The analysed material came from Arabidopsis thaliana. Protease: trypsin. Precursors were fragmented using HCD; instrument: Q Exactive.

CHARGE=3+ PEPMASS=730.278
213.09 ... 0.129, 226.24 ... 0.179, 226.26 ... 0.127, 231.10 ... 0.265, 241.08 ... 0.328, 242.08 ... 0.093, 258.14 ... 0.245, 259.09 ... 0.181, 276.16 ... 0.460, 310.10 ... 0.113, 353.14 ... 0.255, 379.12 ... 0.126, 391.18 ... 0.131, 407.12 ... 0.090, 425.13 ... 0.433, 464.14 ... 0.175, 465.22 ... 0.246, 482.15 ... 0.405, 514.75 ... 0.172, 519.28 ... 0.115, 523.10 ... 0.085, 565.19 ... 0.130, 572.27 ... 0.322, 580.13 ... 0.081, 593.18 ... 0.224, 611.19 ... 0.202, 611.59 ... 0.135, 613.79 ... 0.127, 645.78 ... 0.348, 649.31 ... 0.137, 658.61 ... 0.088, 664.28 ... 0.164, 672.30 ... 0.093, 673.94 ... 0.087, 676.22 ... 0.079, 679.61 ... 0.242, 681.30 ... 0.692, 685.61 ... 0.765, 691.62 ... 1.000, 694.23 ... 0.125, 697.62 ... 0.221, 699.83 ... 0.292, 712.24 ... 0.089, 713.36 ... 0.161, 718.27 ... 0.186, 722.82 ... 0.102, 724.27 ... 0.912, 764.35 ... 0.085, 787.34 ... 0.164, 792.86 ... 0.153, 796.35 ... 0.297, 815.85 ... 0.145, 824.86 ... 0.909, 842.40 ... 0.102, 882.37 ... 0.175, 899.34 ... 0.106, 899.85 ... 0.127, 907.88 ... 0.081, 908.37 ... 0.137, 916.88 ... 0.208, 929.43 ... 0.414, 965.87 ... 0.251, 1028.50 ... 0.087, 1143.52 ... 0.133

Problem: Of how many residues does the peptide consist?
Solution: The peptide has 19 residues.

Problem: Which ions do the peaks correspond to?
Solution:
276.16  y2
391.18  y3
519.28  y4
713.36  y6
842.40  y7
929.43  y8
465.22  y8(2+)
1028.50  y9
514.75  y9(2+)
1143.52  y10
572.27  y10(2+)
645.78  y11(2+)
681.30  y12(2+)
796.35  y14(2+)
824.86  y15(2+)
882.37  y16(2+)
965.87  y17(2+)
259.09  b2
258.14  y2-18
613.79  y11-64(2+)
649.31  y12-64(2+)
672.30  y12-18(2+)
722.82  y13-18(2+)
764.35  y14-64(2+)
787.34  y14-18(2+)
792.86  y15-64(2+)
815.85  y15-18(2+)
916.88  y17-98(2+)
241.08  b2-18
523.10  b4-18
580.13  b5-18
231.10  a2
697.62  precursor-98(3+)
724.27  precursor-18(3+)

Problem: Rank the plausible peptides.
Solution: EES(+79.97)DGETAM(+15.99)DVSEGHKDEK 0.99